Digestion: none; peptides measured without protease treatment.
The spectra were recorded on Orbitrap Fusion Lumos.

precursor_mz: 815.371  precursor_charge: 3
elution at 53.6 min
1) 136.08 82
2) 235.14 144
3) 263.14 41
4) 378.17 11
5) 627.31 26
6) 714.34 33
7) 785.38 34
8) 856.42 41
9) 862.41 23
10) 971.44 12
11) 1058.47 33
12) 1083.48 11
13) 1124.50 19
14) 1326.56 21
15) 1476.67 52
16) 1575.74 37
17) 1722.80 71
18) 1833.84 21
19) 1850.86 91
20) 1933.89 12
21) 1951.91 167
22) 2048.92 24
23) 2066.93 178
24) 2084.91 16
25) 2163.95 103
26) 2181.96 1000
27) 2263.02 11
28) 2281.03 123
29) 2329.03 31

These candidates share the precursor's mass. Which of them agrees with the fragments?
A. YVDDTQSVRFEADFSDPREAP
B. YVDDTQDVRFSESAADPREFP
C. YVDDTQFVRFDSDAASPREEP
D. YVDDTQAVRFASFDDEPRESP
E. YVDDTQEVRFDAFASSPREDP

C, that is, YVDDTQFVRFDSDAASPREEP.

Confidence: 99%
Peak annotations: {"imm. Y": 136.08, "a2": 235.14, "b2": 263.14, "b3": 378.17, "y5": 627.31, "y6": 714.34, "y7": 785.38, "y8": 856.42, "y9": 971.44, "y10": 1058.47, "y13": 1476.67, "y14": 1575.74, "y15": 1722.80, "y16-NH3": 1833.84, "y16": 1850.86, "y17-H2O": 1933.89, "y17": 1951.91, "y18-H2O": 2048.92, "y18": 2066.93, "y19-H2O": 2163.95, "y19": 2181.96, "y20-H2O": 2263.02, "y20": 2281.03, "b20": 2329.03}